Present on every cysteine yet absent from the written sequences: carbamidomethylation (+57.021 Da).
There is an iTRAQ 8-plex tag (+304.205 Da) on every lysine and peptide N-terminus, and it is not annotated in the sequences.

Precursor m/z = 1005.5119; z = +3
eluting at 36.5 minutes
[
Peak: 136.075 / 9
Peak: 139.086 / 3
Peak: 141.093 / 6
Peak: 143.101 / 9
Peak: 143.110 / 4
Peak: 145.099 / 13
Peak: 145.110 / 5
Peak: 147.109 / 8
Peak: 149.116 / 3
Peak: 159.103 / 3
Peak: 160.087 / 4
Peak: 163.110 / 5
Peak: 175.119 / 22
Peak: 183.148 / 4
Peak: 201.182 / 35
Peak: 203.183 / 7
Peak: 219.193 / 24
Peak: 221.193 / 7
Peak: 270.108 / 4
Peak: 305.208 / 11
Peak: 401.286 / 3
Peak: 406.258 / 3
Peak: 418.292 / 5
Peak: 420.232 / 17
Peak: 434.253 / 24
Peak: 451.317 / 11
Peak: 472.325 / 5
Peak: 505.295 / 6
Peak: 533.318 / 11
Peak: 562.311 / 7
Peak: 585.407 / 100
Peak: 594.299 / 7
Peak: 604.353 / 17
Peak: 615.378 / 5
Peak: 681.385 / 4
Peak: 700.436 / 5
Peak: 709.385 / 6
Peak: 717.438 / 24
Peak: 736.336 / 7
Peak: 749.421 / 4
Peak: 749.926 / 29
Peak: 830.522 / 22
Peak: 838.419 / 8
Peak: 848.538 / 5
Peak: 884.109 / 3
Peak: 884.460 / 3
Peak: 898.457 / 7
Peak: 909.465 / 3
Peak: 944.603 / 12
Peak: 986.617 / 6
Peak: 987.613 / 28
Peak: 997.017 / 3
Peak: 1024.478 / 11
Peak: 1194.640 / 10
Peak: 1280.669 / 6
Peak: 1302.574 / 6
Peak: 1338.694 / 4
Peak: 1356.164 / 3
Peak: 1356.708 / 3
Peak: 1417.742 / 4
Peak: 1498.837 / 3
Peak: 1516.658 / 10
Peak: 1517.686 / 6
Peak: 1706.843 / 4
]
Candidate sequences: {"EAGFEADYDVDPGDTMNKK": 0.99}
Modifications: only the fixed ones; Calculated monoisotopic mass: 3013.5107 Da; Mass error: +1.1 ppm; Explained intensity: 23%; Cleavages seen: 11 of 18; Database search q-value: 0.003; Source protein: threonine--tRNA ligase (C7M84_018032, A0A3R7QDG2); Location: 620-638; Precursor neutral mass: 3013.514 Da; Specificity: one end was not made by the enzyme; Residues the ladder does not order: Y8-D9, V10-D11, P12-D14, T15-K18
Peak annotations:
[
Peak: 136.075 / 9 [imm. Y]
Peak: 139.086 / 3 [?]
Peak: 141.093 / 6 [?]
Peak: 143.101 / 9 [?]
Peak: 143.110 / 4 [?]
Peak: 145.099 / 13 [?]
Peak: 145.110 / 5 [?]
Peak: 147.109 / 8 [?]
Peak: 149.116 / 3 [?]
Peak: 159.103 / 3 [?]
Peak: 160.087 / 4 [?]
Peak: 163.110 / 5 [?]
Peak: 175.119 / 22 [?]
Peak: 183.148 / 4 [?]
Peak: 201.182 / 35 [?]
Peak: 203.183 / 7 [?]
Peak: 219.193 / 24 [?]
Peak: 221.193 / 7 [?]
Peak: 270.108 / 4 [internal DPG]
Peak: 305.208 / 11 [?]
Peak: 401.286 / 3 [?]
Peak: 406.258 / 3 [a1]
Peak: 418.292 / 5 [?]
Peak: 420.232 / 17 [?]
Peak: 434.253 / 24 [b1]
Peak: 451.317 / 11 [y1]
Peak: 472.325 / 5 [?]
Peak: 505.295 / 6 [b2]
Peak: 533.318 / 11 [?]
Peak: 562.311 / 7 [b3]
Peak: 585.407 / 100 [?]
Peak: 594.299 / 7 [?]
Peak: 604.353 / 17 [?]
Peak: 615.378 / 5 [y5²⁺]
Peak: 681.385 / 4 [a4]
Peak: 700.436 / 5 [?]
Peak: 709.385 / 6 [b4]
Peak: 717.438 / 24 [?]
Peak: 736.336 / 7 [?]
Peak: 749.421 / 4 [?]
Peak: 749.926 / 29 [y8²⁺]
Peak: 830.522 / 22 [?]
Peak: 838.419 / 8 [b5]
Peak: 848.538 / 5 [?]
Peak: 884.109 / 3 [?]
Peak: 884.460 / 3 [?]
Peak: 898.457 / 7 [?]
Peak: 909.465 / 3 [b6]
Peak: 944.603 / 12 [?]
Peak: 986.617 / 6 [?]
Peak: 987.613 / 28 [?]
Peak: 997.017 / 3 [?]
Peak: 1024.478 / 11 [b7]
Peak: 1194.640 / 10 [?]
Peak: 1280.669 / 6 [?]
Peak: 1302.574 / 6 [b9]
Peak: 1338.694 / 4 [?]
Peak: 1356.164 / 3 [?]
Peak: 1356.708 / 3 [?]
Peak: 1417.742 / 4 [?]
Peak: 1498.837 / 3 [y8]
Peak: 1516.658 / 10 [b11]
Peak: 1517.686 / 6 [?]
Peak: 1706.843 / 4 [?]
]

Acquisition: Sample: Penaeus vannamei. Sample conditions: material: hepatopancreas; treatment: white spot syndrome virus infection; time: 12 h post infection. The proteins were cleaved with trypsin. Spectrometer: Q Exactive HF.